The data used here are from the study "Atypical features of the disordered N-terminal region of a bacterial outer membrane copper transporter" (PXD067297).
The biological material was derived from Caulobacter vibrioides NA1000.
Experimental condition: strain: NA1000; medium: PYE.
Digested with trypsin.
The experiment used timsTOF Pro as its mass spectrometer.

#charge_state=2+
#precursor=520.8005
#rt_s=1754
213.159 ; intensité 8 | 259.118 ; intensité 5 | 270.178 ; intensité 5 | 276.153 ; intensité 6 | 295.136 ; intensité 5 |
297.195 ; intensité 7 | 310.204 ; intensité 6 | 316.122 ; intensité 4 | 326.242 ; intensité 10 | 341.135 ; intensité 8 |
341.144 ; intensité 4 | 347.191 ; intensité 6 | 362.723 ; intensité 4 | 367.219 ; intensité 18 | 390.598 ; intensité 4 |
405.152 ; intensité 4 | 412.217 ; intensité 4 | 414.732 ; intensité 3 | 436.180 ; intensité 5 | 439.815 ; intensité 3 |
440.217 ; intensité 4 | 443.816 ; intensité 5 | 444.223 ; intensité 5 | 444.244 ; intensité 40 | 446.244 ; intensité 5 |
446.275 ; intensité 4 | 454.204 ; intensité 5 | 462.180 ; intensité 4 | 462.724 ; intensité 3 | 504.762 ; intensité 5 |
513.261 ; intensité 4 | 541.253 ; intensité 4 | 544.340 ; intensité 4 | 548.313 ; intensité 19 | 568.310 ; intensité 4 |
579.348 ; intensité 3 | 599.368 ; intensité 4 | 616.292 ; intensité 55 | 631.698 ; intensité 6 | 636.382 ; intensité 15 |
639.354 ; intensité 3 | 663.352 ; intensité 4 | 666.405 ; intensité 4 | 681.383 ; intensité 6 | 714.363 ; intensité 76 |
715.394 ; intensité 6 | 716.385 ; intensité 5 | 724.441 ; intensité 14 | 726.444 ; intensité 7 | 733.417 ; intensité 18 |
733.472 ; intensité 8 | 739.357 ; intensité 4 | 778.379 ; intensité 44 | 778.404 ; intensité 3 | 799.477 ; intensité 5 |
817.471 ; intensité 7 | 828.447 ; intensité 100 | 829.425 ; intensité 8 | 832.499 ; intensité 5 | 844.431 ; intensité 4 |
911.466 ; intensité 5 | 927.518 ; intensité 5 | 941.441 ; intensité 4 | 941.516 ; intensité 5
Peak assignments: y2 +KE = 276.15; y3 +A = 347.19; y4 +P = 444.24; y6 +GD = 616.29; y8 +LV = 828.45; y9 +L = 941.52; b2 +VL = 213.16; b3 +L = 326.24; y5-H2O = 541.25; b6-H2O = 579.35; internal LVG = 270.18; internal GDPA = 341.14; internal DPAK = 412.22
Interpretation: VLLVGDPAKE
Confidence: 99%
Modifications: none
Elemental formula: C47H81N11O15
Calculated mass: 1039.5914 Da
Mass error: -4.7 ppm
Explained intensity: 37%
Bonds covered: 7 of 9
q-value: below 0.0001
Protein match: Endoribonuclease L-PSP (CCNA_01143, A0A0H3C8R2)
Organism: Caulobacter vibrioides
Measured neutral mass: 1039.586 Da